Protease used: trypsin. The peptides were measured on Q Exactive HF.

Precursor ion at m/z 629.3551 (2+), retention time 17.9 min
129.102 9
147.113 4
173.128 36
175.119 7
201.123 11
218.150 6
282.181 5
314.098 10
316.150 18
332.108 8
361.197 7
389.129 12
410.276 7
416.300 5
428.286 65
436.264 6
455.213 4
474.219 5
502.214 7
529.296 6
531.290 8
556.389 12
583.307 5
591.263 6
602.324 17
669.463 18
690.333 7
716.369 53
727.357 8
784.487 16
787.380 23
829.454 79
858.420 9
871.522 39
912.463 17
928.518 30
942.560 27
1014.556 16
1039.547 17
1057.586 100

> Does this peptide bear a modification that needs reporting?
No modification to report.

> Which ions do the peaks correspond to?
147.11 -> y1 +K, 218.15 -> y2 +A, 428.29 -> y4 +PL, 669.46 -> y6 +LK, 784.49 -> y7 +D, 871.52 -> y8 +S, 436.26 -> y8^2, 942.56 -> y9 +A, 1057.59 -> y10 +D, 529.30 -> y10^2, 201.12 -> b2 +SI, 316.15 -> b3 +D, 474.22 -> b5 +AS, 129.10 -> y1-H2O, 410.28 -> y4-H2O, 173.13 -> a2, 282.18 -> int PLA, 389.13 -> int DASD

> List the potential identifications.
SIDASDLKPLAK
Probability correct: 0.99

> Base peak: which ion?
For m/z 1057.586, the assignment is y10: the last 10 residues (DASDLKPLAK), charge 1+.